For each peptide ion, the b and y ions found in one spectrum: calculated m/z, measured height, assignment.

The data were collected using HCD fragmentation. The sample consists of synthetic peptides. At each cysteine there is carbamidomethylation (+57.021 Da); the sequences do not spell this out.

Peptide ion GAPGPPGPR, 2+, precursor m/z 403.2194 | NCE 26
```
129.066 = 0.02 = b2
262.153 = 0.37 = y5^2+
283.140 = 0.01 = b4
339.190 = 1.00 = y7^2+
426.246 = 0.08 = y4
523.299 = 0.13 = y5
580.320 = 0.19 = y6
677.373 = 0.11 = y7
```

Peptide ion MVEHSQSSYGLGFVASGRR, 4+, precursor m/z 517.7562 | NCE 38
```
130.085 = 0.06 = y3^3+
175.119 = 0.47 = y1
231.116 = 0.07 = b2
273.659 = 0.06 = y5^2+
323.193 = 0.12 = y6^2+
396.727 = 0.09 = y7^2+
425.238 = 0.61 = y8^2+
475.274 = 0.09 = y4
481.780 = 0.17 = y9^2+
497.218 = 0.10 = b4
510.291 = 1.00 = y10^2+
546.311 = 0.19 = y5
570.289 = 0.02 = y16^3+
584.250 = 0.08 = b5
591.823 = 0.45 = y11^2+
635.339 = 0.26 = y12^2+
645.379 = 0.10 = y6
678.855 = 0.28 = y13^2+
712.308 = 0.06 = b6
742.884 = 0.11 = y14^2+
786.400 = 0.33 = y15^2+
799.340 = 0.06 = b7
849.469 = 0.08 = y8
854.929 = 0.02 = y16^2+
886.372 = 0.02 = b8
1106.457 = 0.02 = b10
```

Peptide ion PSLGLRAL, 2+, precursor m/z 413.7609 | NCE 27
```
185.092 = 0.30 = b2
298.176 = 0.03 = b3
312.695 = 0.02 = b6^2+
348.214 = 0.02 = b7^2+
355.198 = 0.01 = b4
359.240 = 0.03 = y3
472.324 = 0.04 = y4
529.346 = 0.50 = y5
642.430 = 0.61 = y6
729.462 = 1.00 = y7
```

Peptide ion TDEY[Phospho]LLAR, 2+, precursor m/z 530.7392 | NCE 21
```
175.119 = 0.33 = y1
217.082 = 0.67 = b2
246.156 = 0.44 = y2
346.124 = 0.17 = b3
359.240 = 0.30 = y3
422.702 = 0.40 = y6^2+
472.324 = 0.27 = y4
480.215 = 0.27 = y7^2+
589.154 = 0.14 = b4
715.354 = 0.45 = y5
815.322 = 0.17 = b6
844.396 = 1.00 = y6
959.423 = 0.18 = y7
```

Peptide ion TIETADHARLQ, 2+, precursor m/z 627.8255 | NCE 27
```
147.076 = 1.00 = y1
215.139 = 0.67 = b2
260.160 = 0.09 = y2
344.182 = 0.20 = b3
370.196 = 0.09 = y6^2+
416.262 = 0.16 = y3
456.238 = 0.43 = y8^2+
487.299 = 0.28 = y4
498.249 = 0.27 = b9^2+
520.760 = 0.92 = y9^2+
554.791 = 0.33 = b10^2+
577.302 = 0.23 = y10^2+
624.358 = 0.54 = y5
739.385 = 0.42 = y6
810.422 = 0.42 = y7
839.389 = 0.11 = b8
911.469 = 0.54 = y8
1040.512 = 0.97 = y9
1108.575 = 0.35 = b10
```

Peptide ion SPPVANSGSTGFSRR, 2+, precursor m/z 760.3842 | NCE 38
```
175.119 = 0.78 = y1
185.092 = 1.00 = b2
282.145 = 0.63 = b3
381.213 = 0.26 = b4
452.250 = 0.19 = b5
566.293 = 0.07 = b6
570.281 = 0.07 = y11^2+
622.342 = 0.07 = y5
668.342 = 0.52 = y13^2+
716.868 = 0.78 = y14^2+
867.443 = 0.11 = y8
1068.518 = 0.11 = y10
1139.555 = 0.26 = y11
1238.624 = 0.07 = y12
1335.676 = 0.22 = y13
1345.650 = 0.07 = b14
```

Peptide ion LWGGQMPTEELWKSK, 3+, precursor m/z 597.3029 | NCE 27
```
147.113 = 0.11 = y1
234.145 = 0.09 = y2
300.171 = 0.24 = b2
362.240 = 0.05 = y3
460.248 = 0.01 = y7^2+
542.272 = 0.02 = b5
548.319 = 0.06 = y4
559.298 = 0.15 = y9^2+
624.818 = 0.07 = y10^2+
661.403 = 0.03 = y5
673.313 = 0.03 = b6
688.848 = 0.02 = y11^2+
717.358 = 0.09 = y12^2+
745.869 = 1.00 = y13^2+
790.446 = 0.04 = y6
838.909 = 0.27 = y14^2+
919.488 = 0.02 = y7
1020.536 = 0.03 = y8
1117.589 = 0.29 = y9
1129.498 = 0.02 = b10
1248.629 = 0.04 = y10
```

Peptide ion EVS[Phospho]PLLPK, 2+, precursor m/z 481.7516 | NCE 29
```
147.113 = 0.18 = y1
229.118 = 0.03 = b2
244.166 = 1.00 = y2
284.197 = 0.04 = y5^2+
357.250 = 0.24 = y3
396.117 = 0.02 = b3
470.334 = 0.07 = y4
567.386 = 0.14 = y5
606.253 = 0.01 = b5
734.385 = 0.06 = y6
833.453 = 0.01 = y7
```

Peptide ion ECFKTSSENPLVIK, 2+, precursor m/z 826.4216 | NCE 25
```
147.113 = 0.17 = y1
260.197 = 0.83 = y2
290.081 = 0.50 = b2
359.265 = 0.33 = y3
437.149 = 0.17 = b3
569.402 = 0.33 = y5
590.751 = 0.33 = b10^2+
608.351 = 0.17 = y11^2+
647.293 = 0.33 = b11^2+
666.292 = 0.17 = b5
681.885 = 0.33 = y12^2+
696.827 = 0.33 = b12^2+
761.900 = 0.33 = y13^2+
899.520 = 0.17 = y8
986.552 = 0.50 = y9
1083.441 = 0.17 = b9
1087.599 = 1.00 = y10
1215.694 = 0.33 = y11
1362.763 = 0.17 = y12
1392.646 = 0.33 = b12
```

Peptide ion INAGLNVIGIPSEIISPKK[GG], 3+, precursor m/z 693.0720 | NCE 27
```
228.134 = 0.15 = b2
261.156 = 0.04 = y1
299.171 = 0.05 = b3
343.713 = 0.02 = y5^2+
356.193 = 0.08 = b4
389.251 = 0.05 = y2
464.777 = 0.01 = y7^2+
469.277 = 0.03 = b5
486.303 = 0.38 = y3
556.819 = 1.00 = y9^2+
573.336 = 0.58 = y4
583.320 = 0.06 = b6
613.361 = 0.05 = y10^2+
641.872 = 0.03 = y11^2+
682.388 = 0.19 = b7
686.420 = 0.53 = y5
698.414 = 0.07 = y12^2+
795.472 = 0.07 = b8
799.504 = 0.20 = y6
804.970 = 0.02 = y14^2+
852.494 = 0.32 = b9
861.512 = 0.01 = y15^2+
890.022 = 0.04 = y16^2+
925.541 = 0.09 = y17^2+
928.546 = 0.10 = y7
965.578 = 0.30 = b10
982.562 = 0.06 = y18^2+
1015.578 = 0.13 = y8
1112.631 = 0.73 = y9
1225.715 = 0.02 = y10
1278.705 = 0.09 = b13
1282.737 = 0.12 = y11
1391.789 = 0.02 = b14
1395.821 = 0.04 = y12
```

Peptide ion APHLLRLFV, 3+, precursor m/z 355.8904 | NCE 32
```
118.086 = 0.25 = y1
169.097 = 0.09 = b2
265.155 = 0.06 = y2
306.156 = 0.13 = b3
344.716 = 0.44 = b6^2+
401.258 = 0.07 = b7^2+
419.240 = 0.04 = b4
449.287 = 0.53 = y7^2+
474.793 = 0.02 = b8^2+
497.813 = 0.07 = y8^2+
532.324 = 0.02 = b5
534.340 = 0.13 = y4
647.424 = 0.47 = y5
688.425 = 0.08 = b6
760.508 = 1.00 = y6
801.509 = 0.04 = b7
897.567 = 0.24 = y7
```

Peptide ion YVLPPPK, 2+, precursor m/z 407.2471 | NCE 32
```
147.113 = 0.06 = y1
219.639 = 0.07 = y4^2+
244.166 = 0.30 = y2
263.139 = 0.39 = b2
341.218 = 1.00 = y3
438.271 = 0.99 = y4
551.355 = 0.22 = y5
650.424 = 0.03 = y6
```